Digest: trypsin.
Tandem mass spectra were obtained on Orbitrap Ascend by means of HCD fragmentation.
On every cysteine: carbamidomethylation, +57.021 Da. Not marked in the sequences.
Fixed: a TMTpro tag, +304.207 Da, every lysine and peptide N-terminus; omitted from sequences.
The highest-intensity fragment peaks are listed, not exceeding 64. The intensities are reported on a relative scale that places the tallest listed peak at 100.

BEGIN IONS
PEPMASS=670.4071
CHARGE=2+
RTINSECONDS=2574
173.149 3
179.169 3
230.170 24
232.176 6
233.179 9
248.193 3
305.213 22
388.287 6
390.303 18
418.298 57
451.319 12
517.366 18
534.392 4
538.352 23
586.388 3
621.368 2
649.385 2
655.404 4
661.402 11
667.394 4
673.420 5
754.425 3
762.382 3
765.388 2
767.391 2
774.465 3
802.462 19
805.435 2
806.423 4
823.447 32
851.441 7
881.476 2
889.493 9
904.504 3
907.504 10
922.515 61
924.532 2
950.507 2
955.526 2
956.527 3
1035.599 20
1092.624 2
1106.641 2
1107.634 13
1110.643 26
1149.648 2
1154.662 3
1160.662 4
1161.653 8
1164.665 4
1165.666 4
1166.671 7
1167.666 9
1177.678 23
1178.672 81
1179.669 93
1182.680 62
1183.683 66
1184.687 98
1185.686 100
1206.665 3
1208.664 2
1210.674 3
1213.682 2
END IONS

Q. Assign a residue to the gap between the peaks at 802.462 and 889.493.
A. Delta = 87.031; match: serine (S) (residue mass 87.032).

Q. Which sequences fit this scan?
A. LVS(-18.01)SESK, probability 90%

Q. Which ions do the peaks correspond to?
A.
y1: 451.319
y2: 538.352
y3: 667.394
y4: 754.425
y5: 823.447
y6: 922.515
b1: 418.298
b2: 517.366
b3: 586.388
b4: 673.420
b5: 802.462
b6: 889.493
y3-H2O: 649.385
y5-H2O: 805.435
y5-NH3: 806.423
y6-H2O: 904.504
b4-H2O: 655.404
a1: 390.303
a5: 774.465
precursor-H2O(2+): 661.402
tag ion: 305.213

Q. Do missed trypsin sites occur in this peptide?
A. Zero missed sites.

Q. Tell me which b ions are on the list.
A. b1, b2, b3, b4, b5 and b6.

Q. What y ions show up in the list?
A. y1, y2, y3, y4, y5 and y6.

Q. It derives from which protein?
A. Wolframin (WFS1, O76024), residues 233 to 239.